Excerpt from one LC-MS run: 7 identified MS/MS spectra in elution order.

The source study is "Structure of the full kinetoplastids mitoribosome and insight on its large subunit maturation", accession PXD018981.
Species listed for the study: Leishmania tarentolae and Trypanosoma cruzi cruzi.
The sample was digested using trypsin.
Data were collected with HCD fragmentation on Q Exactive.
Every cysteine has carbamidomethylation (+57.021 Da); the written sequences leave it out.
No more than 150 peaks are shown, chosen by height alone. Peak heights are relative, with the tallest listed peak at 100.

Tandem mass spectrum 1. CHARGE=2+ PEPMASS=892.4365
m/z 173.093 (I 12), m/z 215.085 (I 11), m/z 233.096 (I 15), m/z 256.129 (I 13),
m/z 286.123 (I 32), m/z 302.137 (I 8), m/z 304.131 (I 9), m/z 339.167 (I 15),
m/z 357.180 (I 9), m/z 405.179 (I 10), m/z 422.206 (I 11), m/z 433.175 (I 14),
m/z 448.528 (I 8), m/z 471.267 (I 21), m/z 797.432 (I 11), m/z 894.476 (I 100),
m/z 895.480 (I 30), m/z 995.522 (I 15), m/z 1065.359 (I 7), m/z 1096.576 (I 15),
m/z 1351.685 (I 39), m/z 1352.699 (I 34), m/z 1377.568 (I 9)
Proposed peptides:
- MTAEPSATTPPSAAPGAAR	good
Mods: none; Calculated mass: 1782.8570 Da; Cleavages seen: 8 of 18
Assignments:
mz,ion
173.093,int. TA
215.085,b(2)-H2O
233.096,b(2)
256.129,int. PSA
286.123,b(3)-H2O
302.137,int. TAE
304.131,b(3)
405.179,a(4)
433.175,b(4)
471.267,y(5)
797.432,y(9)
894.476,y(10)
895.480,y(10) M+1
995.522,y(11)
1096.576,y(12)
1351.685,y(15)
1352.699,y(15) M+1

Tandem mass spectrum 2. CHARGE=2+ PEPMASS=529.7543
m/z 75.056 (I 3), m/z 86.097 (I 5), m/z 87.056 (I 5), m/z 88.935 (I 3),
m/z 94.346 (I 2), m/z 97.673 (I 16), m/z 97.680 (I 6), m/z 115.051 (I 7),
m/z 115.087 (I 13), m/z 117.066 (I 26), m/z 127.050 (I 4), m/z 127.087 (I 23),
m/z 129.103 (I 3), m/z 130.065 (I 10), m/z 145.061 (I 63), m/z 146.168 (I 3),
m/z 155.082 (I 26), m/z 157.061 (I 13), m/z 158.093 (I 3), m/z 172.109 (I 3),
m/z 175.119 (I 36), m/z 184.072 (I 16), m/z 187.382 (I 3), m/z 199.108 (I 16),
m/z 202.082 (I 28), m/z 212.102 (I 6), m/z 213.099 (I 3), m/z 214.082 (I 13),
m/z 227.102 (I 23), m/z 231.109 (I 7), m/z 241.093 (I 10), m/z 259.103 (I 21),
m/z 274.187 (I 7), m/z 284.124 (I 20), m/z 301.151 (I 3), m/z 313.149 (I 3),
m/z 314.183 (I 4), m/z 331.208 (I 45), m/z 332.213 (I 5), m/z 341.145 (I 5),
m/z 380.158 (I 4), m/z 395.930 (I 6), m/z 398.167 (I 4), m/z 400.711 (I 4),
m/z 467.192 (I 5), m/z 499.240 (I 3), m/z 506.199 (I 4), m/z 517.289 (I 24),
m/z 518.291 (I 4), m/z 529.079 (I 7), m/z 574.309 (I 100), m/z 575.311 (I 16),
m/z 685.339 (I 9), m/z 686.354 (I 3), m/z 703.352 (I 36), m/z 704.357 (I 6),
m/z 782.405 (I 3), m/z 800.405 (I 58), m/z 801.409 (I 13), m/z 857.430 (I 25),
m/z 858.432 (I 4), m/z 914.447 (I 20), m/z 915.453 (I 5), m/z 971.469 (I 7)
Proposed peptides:
- SGGGPEGWGVR	firm
Mods: none; Calculated mass: 1057.4941 Da; Cleavages seen: 10 of 10
Assignments:
mz,ion
87.056,int. GG-CO
115.051,int. GG
117.066,a(2)
127.050,b(2)-H2O
127.087,int. GP-CO
145.061,b(2)
155.082,int. GP
158.093,y(1)-NH3
175.119,y(1)
184.072,b(3)-H2O
199.108,int. PE-CO
202.082,b(3)
212.102,int. GGP
227.102,int. PE
231.109,a(4)
241.093,b(4)-H2O
259.103,b(4)
274.187,y(2)
284.124,int. GPE
314.183,y(3)-NH3
331.208,y(3)
332.213,y(3) M+1
341.145,int. GGPE
467.192,b(6)-H2O
517.289,y(4)
518.291,y(4) M+1
574.309,y(5)
575.311,y(5) M+1
685.339,y(6)-H2O
703.352,y(6)
704.357,y(6) M+1
800.405,y(7)
801.409,y(7) M+1
857.430,y(8)
858.432,y(8) M+1
914.447,y(9)
915.453,y(9) M+1
971.469,y(10)

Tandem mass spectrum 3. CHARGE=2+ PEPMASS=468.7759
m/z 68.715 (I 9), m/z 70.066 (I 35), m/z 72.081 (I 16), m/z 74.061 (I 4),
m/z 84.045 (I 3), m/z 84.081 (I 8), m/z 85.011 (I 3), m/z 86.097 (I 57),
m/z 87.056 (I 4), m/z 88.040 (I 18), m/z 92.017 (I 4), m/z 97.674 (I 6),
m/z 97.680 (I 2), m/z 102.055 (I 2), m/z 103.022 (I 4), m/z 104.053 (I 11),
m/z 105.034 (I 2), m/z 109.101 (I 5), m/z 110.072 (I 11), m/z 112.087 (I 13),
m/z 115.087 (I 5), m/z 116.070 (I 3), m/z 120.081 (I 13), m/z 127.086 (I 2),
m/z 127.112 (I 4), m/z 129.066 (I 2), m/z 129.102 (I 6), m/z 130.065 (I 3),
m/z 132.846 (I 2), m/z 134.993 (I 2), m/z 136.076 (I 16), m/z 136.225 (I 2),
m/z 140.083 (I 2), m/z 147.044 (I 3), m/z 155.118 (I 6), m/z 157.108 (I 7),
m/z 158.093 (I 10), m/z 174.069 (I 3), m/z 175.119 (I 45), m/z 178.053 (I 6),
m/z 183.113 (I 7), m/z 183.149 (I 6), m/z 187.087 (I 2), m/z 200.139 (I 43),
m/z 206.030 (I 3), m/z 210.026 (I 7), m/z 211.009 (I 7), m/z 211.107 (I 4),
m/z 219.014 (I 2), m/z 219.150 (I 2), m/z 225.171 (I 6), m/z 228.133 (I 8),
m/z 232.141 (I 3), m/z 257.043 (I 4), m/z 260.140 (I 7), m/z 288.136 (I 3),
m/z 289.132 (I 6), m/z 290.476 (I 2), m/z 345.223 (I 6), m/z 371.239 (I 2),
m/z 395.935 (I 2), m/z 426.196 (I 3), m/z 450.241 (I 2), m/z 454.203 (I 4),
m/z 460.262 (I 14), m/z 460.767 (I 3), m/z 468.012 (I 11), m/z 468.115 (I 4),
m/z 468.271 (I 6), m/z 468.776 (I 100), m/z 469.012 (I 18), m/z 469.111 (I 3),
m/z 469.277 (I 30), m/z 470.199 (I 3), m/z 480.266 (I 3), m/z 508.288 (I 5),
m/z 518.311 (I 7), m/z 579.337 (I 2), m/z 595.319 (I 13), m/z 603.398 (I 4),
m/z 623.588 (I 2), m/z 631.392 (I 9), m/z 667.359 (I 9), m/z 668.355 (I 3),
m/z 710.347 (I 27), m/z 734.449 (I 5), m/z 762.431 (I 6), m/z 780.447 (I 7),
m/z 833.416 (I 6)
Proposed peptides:
- RITFLMR	firm
Mods: none; Calculated mass: 935.5375 Da; Cleavages seen: 6 of 6
Assignments:
mz,ion
74.061,immonium T
86.097,immonium L/I
104.053,immonium M
112.087,immonium R-NH3
120.081,immonium F
157.108,y(1)-H2O
158.093,y(1)-NH3
175.119,y(1)
289.132,y(2)-NH3
371.239,b(3)
460.262,precursor-NH3++
460.767,precursor-NH3++ M+1
468.776,precursor++
469.277,precursor++ M+1
518.311,b(4)
603.398,a(5)
631.392,b(5)
667.359,y(5)
762.431,b(6)
780.447,y(6)
Probably co-isolated: NLDSYLGR, 2+, precursor 469.24. Ions: b(2) 228.133, y(2) 232.141, y(3) 345.223, y(4) 508.288, y(5) 595.319, y(6) 710.347

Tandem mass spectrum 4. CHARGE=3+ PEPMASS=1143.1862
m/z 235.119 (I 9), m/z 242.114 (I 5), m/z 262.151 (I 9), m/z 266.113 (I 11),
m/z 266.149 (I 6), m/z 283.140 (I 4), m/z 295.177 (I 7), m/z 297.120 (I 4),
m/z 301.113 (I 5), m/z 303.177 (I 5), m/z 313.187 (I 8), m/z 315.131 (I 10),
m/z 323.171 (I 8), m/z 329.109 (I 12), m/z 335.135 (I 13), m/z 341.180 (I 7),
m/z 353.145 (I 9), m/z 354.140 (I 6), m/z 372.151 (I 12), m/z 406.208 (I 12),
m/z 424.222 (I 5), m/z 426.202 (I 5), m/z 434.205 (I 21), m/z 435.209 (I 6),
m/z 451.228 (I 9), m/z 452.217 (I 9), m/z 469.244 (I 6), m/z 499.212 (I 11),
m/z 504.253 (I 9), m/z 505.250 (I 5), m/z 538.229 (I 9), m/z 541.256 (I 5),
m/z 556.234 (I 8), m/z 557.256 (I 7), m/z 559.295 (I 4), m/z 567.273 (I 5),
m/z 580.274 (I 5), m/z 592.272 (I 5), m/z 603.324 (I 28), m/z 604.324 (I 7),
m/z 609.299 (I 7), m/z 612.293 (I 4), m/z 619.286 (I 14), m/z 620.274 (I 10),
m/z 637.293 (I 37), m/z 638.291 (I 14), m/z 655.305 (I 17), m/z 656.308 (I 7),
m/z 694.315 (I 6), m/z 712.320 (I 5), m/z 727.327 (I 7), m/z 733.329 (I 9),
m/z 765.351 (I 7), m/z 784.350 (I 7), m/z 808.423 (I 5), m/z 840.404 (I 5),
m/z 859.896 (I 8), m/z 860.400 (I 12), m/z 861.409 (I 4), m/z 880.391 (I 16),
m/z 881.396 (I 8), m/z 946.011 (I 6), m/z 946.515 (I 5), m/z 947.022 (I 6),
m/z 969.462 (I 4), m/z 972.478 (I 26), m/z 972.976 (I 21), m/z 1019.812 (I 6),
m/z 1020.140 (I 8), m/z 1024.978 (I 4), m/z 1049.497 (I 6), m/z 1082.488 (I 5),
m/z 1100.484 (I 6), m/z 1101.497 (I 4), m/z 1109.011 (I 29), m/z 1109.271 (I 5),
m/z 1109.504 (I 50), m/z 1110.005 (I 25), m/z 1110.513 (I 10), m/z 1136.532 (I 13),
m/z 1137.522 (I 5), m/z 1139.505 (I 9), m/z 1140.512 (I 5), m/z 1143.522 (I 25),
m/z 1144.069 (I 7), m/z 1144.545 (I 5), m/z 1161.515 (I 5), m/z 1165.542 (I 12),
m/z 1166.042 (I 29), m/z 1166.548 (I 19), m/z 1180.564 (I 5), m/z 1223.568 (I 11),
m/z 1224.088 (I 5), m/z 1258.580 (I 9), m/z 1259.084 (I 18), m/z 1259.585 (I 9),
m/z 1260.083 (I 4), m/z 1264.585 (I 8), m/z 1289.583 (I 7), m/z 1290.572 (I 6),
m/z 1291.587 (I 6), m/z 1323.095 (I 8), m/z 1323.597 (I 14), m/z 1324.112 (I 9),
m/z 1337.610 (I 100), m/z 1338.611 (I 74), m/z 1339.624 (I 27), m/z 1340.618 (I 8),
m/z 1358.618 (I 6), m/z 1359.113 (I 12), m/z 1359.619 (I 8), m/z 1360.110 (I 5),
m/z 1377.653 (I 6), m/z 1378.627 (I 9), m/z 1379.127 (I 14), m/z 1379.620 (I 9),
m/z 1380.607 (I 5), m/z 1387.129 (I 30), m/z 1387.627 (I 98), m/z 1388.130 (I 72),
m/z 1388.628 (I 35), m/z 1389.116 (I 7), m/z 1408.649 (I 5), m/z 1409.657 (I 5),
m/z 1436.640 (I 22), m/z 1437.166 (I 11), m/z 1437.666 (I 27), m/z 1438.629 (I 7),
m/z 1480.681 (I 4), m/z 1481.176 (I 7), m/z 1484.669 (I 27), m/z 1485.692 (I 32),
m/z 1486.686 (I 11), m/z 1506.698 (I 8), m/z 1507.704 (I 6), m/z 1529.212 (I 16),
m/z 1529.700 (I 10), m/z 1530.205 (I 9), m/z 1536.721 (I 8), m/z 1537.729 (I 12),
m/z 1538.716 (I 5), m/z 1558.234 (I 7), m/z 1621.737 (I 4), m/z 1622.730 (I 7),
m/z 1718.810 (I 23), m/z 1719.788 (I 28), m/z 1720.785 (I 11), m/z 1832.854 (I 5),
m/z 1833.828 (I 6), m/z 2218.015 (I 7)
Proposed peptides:
- ADQGPSVGAEADLPASENPHFPTGNYSDVNQSR	firm
Mods: none; Calculated mass: 3426.5349 Da; Cleavages seen: 19 of 32
Assignments:
mz,ion
242.114,int. GPS
262.151,y(2)
283.140,int. QGP
297.120,b(3)-H2O
301.113,int. DQG
315.131,b(3)
335.135,int. GNY
341.180,int. GPSV
354.140,b(4)-H2O
372.151,b(4)
499.212,int. PASEN
504.253,y(4)
538.229,b(6)-H2O
556.234,b(6)
603.324,y(5)
604.324,y(5) M+1
637.293,b(7)-H2O
638.291,b(7)-H2O M+1
655.305,b(7)
656.308,b(7) M+1
694.315,b(8)-H2O
712.320,b(8)
765.351,b(9)-H2O
859.896,y(15)++
860.400,y(15)++ M+1
1082.488,y(9)
1100.484,y(20)-NH3++
1109.011,y(20)++
1109.504,y(20)++ M+1
1110.005,y(20)++ M+2
1110.513,y(20)++ M+3
1136.532,b(23)-NH3++
1139.505,y(10)
1140.512,y(10) M+1
1165.542,y(21)++
1166.042,y(21)++ M+1
1166.548,y(21)++ M+2
1258.580,y(23)++
1259.084,y(23)++ M+1
1259.585,y(23)++ M+2
1260.083,y(23)++ M+3
1323.095,y(24)++
1323.597,y(24)++ M+1
1337.610,y(12)
1338.611,y(12) M+1
1339.624,y(12) M+2
1340.618,y(12) M+3
1358.618,y(25)++
1359.113,y(25)++ M+1
1359.619,y(25)++ M+2
1360.110,y(25)++ M+3
1378.627,y(26)-NH3++
1379.127,y(26)-NH3++ M+1
1379.620,y(26)-NH3++ M+2
1387.129,y(26)++
1436.640,y(27)++
1484.669,y(13)
1621.737,y(14)
1622.730,y(14) M+1
1718.810,y(15)
1832.854,y(16)

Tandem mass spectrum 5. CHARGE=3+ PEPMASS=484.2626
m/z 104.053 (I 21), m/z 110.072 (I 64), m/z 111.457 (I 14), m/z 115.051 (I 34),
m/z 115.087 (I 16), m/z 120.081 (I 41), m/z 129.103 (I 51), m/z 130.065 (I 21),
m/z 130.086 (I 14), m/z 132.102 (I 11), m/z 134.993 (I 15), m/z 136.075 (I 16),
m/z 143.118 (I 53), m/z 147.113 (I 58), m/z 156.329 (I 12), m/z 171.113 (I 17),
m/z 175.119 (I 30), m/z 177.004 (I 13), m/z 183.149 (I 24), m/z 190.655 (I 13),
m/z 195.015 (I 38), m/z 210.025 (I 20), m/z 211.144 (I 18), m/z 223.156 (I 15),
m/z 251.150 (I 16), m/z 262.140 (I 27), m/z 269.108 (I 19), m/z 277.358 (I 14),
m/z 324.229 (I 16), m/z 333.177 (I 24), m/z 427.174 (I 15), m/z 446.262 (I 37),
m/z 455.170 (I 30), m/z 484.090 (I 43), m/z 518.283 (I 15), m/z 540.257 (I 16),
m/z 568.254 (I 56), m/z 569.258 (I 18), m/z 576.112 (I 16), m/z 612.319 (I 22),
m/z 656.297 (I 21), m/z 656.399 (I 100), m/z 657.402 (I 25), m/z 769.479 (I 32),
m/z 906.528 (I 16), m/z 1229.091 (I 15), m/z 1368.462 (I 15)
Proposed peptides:
- GGLGEMHIPILADK	firm
Mods: none; Calculated mass: 1449.7650 Da; Cleavages seen: 9 of 13
Assignments:
mz,ion
104.053,immonium M
110.072,immonium H
115.051,b(2)
129.103,y(1)-H2O
130.086,y(1)-NH3
147.113,y(1)
262.140,y(2)
324.229,int. IPI
333.177,y(3)
446.262,y(4)
455.170,int. GEMH
612.319,y(11)++
656.399,y(6)
657.402,y(6) M+1
769.479,y(7)
906.528,y(8)

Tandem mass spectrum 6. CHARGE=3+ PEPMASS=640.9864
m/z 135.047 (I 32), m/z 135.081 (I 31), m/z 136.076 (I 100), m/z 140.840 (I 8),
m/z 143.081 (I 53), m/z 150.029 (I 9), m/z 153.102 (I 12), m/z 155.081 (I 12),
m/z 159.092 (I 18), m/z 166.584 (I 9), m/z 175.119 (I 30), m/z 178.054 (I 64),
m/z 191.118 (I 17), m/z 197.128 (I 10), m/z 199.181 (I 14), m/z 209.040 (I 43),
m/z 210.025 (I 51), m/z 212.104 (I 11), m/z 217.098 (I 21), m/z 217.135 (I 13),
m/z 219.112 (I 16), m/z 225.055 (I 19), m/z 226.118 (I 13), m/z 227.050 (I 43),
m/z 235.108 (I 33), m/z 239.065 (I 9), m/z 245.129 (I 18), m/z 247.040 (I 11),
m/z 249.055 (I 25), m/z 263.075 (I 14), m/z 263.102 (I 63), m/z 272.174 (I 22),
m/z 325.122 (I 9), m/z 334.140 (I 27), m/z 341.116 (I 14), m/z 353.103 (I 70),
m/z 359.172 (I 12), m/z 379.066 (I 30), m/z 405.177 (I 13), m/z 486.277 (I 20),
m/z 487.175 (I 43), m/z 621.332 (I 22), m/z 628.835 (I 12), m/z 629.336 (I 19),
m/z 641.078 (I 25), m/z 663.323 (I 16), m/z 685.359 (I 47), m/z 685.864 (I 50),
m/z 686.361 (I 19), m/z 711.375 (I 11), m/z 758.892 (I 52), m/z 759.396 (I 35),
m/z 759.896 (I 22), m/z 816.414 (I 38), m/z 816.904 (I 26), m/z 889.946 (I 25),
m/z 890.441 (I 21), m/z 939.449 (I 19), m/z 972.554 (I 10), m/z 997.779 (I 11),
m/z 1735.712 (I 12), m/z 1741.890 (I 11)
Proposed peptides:
- AAFDFGATALNNNWRPR	good
Mods: none; Calculated mass: 1919.9391 Da; Cleavages seen: 7 of 16
Assignments:
mz,ion
143.081,b(2)
159.092,immonium W
175.119,y(1)
272.174,y(2)
334.140,int. AFD
405.177,b(4)
621.332,y(10)++
685.359,y(12)++
685.864,y(12)++ M+1
686.361,y(12)++ M+2
711.375,y(5)-NH3
758.892,y(13)++
759.396,y(13)++ M+1
759.896,y(13)++ M+2
816.414,y(14)++
889.946,y(15)++
890.441,y(15)++ M+1
939.449,y(7)-NH3

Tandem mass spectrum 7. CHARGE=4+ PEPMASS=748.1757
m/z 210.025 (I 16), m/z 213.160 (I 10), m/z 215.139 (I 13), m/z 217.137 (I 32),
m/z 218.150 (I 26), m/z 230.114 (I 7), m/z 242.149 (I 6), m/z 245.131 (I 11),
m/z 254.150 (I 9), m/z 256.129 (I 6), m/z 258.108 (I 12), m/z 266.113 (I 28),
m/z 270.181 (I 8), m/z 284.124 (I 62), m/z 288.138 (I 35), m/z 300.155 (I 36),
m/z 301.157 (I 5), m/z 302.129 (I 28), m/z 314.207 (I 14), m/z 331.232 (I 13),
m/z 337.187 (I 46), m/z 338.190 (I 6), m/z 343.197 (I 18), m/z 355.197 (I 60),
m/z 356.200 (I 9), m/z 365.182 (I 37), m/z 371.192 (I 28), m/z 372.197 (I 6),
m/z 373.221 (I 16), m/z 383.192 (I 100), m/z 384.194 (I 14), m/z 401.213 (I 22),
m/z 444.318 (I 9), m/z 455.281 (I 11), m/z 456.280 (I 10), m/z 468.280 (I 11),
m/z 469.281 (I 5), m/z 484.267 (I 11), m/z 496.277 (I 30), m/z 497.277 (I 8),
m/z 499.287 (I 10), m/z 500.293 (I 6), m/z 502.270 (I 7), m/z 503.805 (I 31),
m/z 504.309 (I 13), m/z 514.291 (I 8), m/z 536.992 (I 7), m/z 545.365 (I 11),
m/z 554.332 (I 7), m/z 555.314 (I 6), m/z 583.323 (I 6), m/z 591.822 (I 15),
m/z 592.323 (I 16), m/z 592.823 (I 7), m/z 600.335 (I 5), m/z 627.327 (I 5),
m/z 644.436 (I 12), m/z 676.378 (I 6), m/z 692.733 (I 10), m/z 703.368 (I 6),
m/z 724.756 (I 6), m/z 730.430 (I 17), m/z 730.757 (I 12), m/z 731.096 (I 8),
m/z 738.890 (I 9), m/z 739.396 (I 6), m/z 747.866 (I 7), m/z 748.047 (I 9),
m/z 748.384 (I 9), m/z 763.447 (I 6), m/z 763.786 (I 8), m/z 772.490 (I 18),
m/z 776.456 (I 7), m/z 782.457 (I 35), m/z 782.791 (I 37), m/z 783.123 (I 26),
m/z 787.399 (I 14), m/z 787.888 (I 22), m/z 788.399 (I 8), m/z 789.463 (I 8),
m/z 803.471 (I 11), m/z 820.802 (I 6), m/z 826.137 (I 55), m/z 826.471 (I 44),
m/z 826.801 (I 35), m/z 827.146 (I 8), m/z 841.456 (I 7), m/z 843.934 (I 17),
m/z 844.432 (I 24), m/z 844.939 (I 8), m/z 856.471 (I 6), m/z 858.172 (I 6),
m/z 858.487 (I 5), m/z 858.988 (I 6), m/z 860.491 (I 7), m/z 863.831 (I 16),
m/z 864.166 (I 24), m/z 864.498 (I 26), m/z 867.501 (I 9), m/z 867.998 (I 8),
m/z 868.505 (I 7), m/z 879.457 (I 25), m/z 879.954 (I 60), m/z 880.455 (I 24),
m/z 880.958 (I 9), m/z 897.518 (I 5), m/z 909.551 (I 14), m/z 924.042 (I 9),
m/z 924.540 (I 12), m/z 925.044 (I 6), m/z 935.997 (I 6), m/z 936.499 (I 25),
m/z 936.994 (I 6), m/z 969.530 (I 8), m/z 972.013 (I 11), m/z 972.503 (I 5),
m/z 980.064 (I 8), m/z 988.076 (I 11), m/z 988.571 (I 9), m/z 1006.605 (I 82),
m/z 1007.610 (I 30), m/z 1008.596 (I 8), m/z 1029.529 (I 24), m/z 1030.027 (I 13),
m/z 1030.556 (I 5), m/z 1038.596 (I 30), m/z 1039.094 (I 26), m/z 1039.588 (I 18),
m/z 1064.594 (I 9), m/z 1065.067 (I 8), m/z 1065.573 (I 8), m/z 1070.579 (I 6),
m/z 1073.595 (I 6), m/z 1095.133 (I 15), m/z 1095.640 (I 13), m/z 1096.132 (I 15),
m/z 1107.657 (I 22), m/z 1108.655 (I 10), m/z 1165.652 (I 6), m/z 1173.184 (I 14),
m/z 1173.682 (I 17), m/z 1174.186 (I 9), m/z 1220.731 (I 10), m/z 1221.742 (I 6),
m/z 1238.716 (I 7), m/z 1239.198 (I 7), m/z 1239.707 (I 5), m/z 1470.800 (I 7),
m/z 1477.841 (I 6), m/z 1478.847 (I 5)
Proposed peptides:
- EATVIMGVLTQLQKEQLTPHQVTLLAK	firm
Mods: none; Calculated mass: 2988.6682 Da; Cleavages seen: 21 of 26
Assignments:
mz,ion
213.160,int. VI
215.139,int. LT
217.137,int. IM-CO
218.150,y(2)
230.114,int. TQ
242.149,int. QL
245.131,int. IM
258.108,int. EQ
270.181,int. GVL
284.124,b(3)-H2O
288.138,int. MGV
314.207,y(3)-NH3
331.232,y(3)
343.197,int. LTQ
371.192,int. EQL
372.197,int. EQL M+1
383.192,b(4)-H2O
384.194,b(4)-H2O M+1
444.318,y(4)
455.281,y(8)++
456.280,int. LTQL
496.277,b(5)-H2O
497.277,b(5)-H2O M+1
499.287,int. LQKE
500.293,int. LQKE M+1
503.805,y(9)++
504.309,y(9)++ M+1
514.291,b(5)
545.365,y(5)
554.332,y(10)++
627.327,b(6)-H2O
644.436,y(6)
676.378,int. PHQVTL
692.733,y(18)+++
730.430,y(19)+++
763.447,y(20)+++
763.786,y(20)+++ M+1
772.490,y(7)
782.457,y(21)+++
782.791,y(21)+++ M+1
783.123,y(21)+++ M+2
803.471,y(14)++
826.137,y(22)+++
826.471,y(22)+++ M+1
826.801,y(22)+++ M+2
858.487,y(15)-H2O++
858.988,y(15)-NH3++
863.831,y(23)+++
864.166,y(23)+++ M+1
864.498,y(23)+++ M+2
867.501,y(15)++
867.998,y(15)++ M+1
868.505,y(15)++ M+2
909.551,y(8)
924.042,y(16)++
924.540,y(16)++ M+1
925.044,y(16)++ M+2
988.076,y(17)++
988.571,y(17)++ M+1
1006.605,y(9)
1007.610,y(9) M+1
1038.596,y(18)++
1039.094,y(18)++ M+1
1039.588,y(18)++ M+2
1095.133,y(19)++
1095.640,y(19)++ M+1
1096.132,y(19)++ M+2
1107.657,y(10)
1108.655,y(10) M+1
1173.184,y(21)++
1173.682,y(21)++ M+1
1174.186,y(21)++ M+2
1220.731,y(11)
1221.742,y(11) M+1
1238.716,y(22)++
1477.841,y(13)
1478.847,y(13) M+1